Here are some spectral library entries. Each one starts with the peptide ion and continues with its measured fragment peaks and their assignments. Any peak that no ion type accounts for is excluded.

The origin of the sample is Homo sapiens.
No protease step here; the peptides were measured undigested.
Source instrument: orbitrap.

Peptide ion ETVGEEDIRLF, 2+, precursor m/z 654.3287
(120.081,28.1) immonium F
(187.071,20.3) internal-GE
(201.124,8.2) internal-TV
(203.104,10.7) a2+
(213.089,33.4) b2-H2O+
(231.099,6.8) b2+
(312.157,14.3) b3-H2O+
(435.272,14.7) y3+
(548.352,57.7) y4+
(792.426,17.3) y6+
(978.492,100.0) y8+
(1077.557,29.3) y9+
Estimated confidence: near certain, 99%

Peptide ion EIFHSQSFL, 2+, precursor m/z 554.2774
(86.097,42.0) immonium L/I
(110.072,8.7) immonium H
(120.081,100.0) immonium F
(132.102,26.7) y1+
(207.113,6.7) internal-SF-CO
(215.139,10.0) a2+
(216.099,1.0) internal-SQ
(235.109,2.5) internal-SF
(279.171,8.8) y2+
(285.136,5.0) internal-FH
(353.158,1.2) internal-HSQ
(440.190,1.3) internal-HSQS
(499.269,2.5) a4+
(500.226,1.5) internal-FHSQ
(509.251,8.5) b4-H2O+
(527.264,4.3) b4+
(596.286,6.5) b5-H2O+
(614.301,3.3) b5+
(724.338,11.2) b6-H2O+
(742.357,4.8) b6+
(811.377,28.7) b7-H2O+
(829.382,14.1) b7+
(958.454,2.1) b8-H2O+
Estimated confidence: near certain, 99%

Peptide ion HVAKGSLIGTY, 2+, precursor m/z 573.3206
(84.082,13.3) immonium K-NH3
(86.097,100.0) immonium L/I
(110.072,58.1) immonium H
(131.082,7.3) internal-GT-CO
(136.076,81.9) immonium Y
(159.077,19.9) internal-GT
(182.082,48.8) y1+
(183.113,8.1) internal-SL-H2O
(186.124,9.2) internal-KG
(201.124,14.4) internal-SL
(209.140,49.1) a2+
(237.134,49.2) b2+
(265.120,4.7) y2-H2O+
(272.162,3.9) internal-IGT
(283.128,20.9) y2+
(290.161,3.7) b3-H2O+
(308.171,3.5) b3+
(322.140,12.8) y3-H2O+
(340.149,3.3) y3+
(473.780,5.0) b10-H2O++
(665.408,5.3) a7+
(693.403,16.7) b7+
(778.496,23.7) a8+
(806.485,22.1) b8+
(891.500,4.3) y9-H2O+
(909.503,8.8) y9+
Estimated confidence: near certain, 99%

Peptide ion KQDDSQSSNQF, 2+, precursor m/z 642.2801
(101.070,71.5) immonium Q
(120.081,100.0) immonium F
(157.061,7.4) internal-SS-H2O
(166.087,60.8) y1+
(175.071,8.7) internal-SS
(184.073,7.0) internal-SN-H2O
(202.082,22.6) internal-SN
(216.097,20.4) internal-SQ
(239.151,13.9) b2-H2O+
(240.134,11.6) b2-NH3+
(243.109,38.7) internal-NQ
(257.163,15.7) b2+
(276.135,78.0) y2-H2O+
(277.117,78.4) y2-NH3+
(289.117,8.4) internal-SSN
(294.146,30.9) y2+
(372.191,19.4) b3+
(391.163,18.0) y3-NH3+
(417.171,14.9) internal-QSSN
(446.152,13.4) internal-QDDS
(487.214,67.6) b4+
(556.231,10.1) b5-H2O+
(559.738,11.1) b10++
(574.250,19.7) b5+
(684.290,9.3) b6-H2O+
(685.277,15.3) b6-NH3+
(702.309,78.5) b6+
(771.333,34.0) b7-H2O+
(772.317,14.1) b7-NH3+
(789.337,50.1) b7+
(858.348,12.3) b8-H2O+
(876.373,82.2) b8+
(972.392,13.9) b9-H2O+
(973.378,12.9) b9-NH3+
(990.422,90.6) b9+
Estimated confidence: near certain, 99%

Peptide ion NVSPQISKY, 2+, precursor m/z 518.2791
(84.045,2.9) immonium Q-NH3
(84.081,7.0) immonium K-NH3
(86.097,5.4) immonium L/I
(87.056,3.3) a1+
(101.071,12.4) immonium Q
(136.076,9.7) immonium Y
(157.097,3.2) internal-SP-CO
(169.097,16.1) internal-VS-H2O
(182.082,4.1) y1+
(183.113,2.0) internal-IS-H2O
(185.092,2.7) internal-SP
(186.124,100.0) a2+
(187.108,1.8) internal-VS
(197.092,4.8) b2-NH3+
(198.124,2.1) internal-PQ-CO
(201.124,3.7) internal-IS
(214.119,36.2) b2+
(216.135,8.6) internal-SK
(226.119,14.2) internal-PQ
(284.124,2.5) b3-NH3+
(301.151,6.1) b3+
(310.177,5.9) y2+
(313.151,8.4) internal-SPQ
(329.220,1.2) internal-ISK
(339.203,8.5) internal-PQI
(368.207,2.6) y6++
(397.208,8.1) y3+
(426.235,14.9) internal-SPQI
(510.295,7.5) y4+
(554.330,4.7) internal-PQISK
(638.351,2.6) y5+
(735.406,22.4) y6+
(804.423,5.5) y7-H2O+
(822.432,40.5) y7+
(837.445,1.4) b8-NH3+
Estimated confidence: near certain, 99%

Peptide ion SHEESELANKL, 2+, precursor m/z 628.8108
(110.072,23.4) immonium H
(197.105,12.2) a2+
(225.099,100.0) b2+
(243.145,12.3) internal-NK
(260.198,15.9) y2+
(354.141,14.8) b3+
(374.238,9.4) y3+
(483.182,8.0) b4+
(699.260,21.0) b6+
(812.341,24.1) b7+
(883.369,18.7) b8+
(1015.502,10.4) y9-NH3+
Estimated confidence: near certain, 99%